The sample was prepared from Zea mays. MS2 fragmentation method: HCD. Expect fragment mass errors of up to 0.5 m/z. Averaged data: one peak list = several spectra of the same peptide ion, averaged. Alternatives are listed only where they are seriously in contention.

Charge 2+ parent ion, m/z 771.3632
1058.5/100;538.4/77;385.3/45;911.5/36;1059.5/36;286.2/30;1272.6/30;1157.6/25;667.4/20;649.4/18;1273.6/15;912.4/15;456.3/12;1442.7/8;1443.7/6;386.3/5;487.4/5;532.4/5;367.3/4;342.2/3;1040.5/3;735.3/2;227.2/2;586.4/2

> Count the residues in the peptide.
It contains 13 residues.

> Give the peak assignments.
b4-H2O (367.3), b4 (385.3), b4 13C (386.3), a5 or y7²⁺ (456.3), y4 (538.4), y5-H2O (649.4), y5 (667.4), y7 (911.5), y7 13C (912.4), y8-H2O (1040.5), y8 (1058.5), y8 13C (1059.5), y9 (1157.6), y10 (1272.6), y10 13C (1273.6), y12 (1442.7), y12 13C (1443.7)

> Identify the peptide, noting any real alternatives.
VGLDVFEDEPYMK
Confidence in the match: 99%